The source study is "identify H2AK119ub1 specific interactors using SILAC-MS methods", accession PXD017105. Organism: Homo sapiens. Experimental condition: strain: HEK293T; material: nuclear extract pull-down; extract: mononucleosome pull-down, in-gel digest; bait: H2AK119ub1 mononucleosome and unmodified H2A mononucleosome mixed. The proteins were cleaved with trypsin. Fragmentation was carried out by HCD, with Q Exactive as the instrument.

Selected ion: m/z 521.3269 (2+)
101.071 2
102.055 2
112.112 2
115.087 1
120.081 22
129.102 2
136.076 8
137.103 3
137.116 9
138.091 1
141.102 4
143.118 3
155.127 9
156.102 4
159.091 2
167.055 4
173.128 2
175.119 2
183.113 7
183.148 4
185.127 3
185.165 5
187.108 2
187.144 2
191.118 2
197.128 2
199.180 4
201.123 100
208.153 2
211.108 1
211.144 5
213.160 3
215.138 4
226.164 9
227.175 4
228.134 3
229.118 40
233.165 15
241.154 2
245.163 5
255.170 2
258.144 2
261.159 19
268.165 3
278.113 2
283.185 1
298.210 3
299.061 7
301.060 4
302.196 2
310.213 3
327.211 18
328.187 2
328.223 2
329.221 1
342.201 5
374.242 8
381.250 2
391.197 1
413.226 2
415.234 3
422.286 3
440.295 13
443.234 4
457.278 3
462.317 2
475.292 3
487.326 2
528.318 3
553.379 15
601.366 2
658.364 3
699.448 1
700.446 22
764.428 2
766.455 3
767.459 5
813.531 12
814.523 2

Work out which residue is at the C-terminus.
K (lysine).

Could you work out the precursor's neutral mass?
The expression (m/z − 1.00728) × 2 evaluates to 1040.639 Da.

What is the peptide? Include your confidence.
DLLFILTAK[Label:13C(6)15N(2)] (prob. 99%)

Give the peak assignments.
- y1 +K[Label:13C(6)15N(2)], 155.13
- y2 +A, 226.16
- y3 +T, 327.21
- y4 +L, 440.30
- y5 +I, 553.38
- y6 +F, 700.45
- y7 +L, 813.53
- b2 +DL, 229.12
- b3 +L, 342.20
- y1-H2O, 137.12
- y2-H2O, 208.15
- y4-H2O, 422.29
- b2-H2O, 211.11
- a2, 201.12
- internal-LT-CO, 187.14
- internal-LT-H2O, 197.13
- internal-LL-CO, 199.18
- internal-LT, 215.14
- internal-LL, 227.18
- internal-LF-CO, 233.17
- internal-LF, 261.16
- internal-ILT-H2O, 310.21
- internal-ILT, 328.22
- internal-LLF, 374.24
- internal-FILT, 475.29
- internal-LLFI, 487.33
- imm. F, 120.08

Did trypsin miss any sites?
No site was missed.

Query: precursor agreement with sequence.
Taking 521.3253 as the calculated m/z, the error equals +3.0 ppm.

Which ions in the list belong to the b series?
b2 and b3.

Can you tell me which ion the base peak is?
The peak at m/z 201.123 is a2: the first 2 residues (DL), charge 1+, minus CO.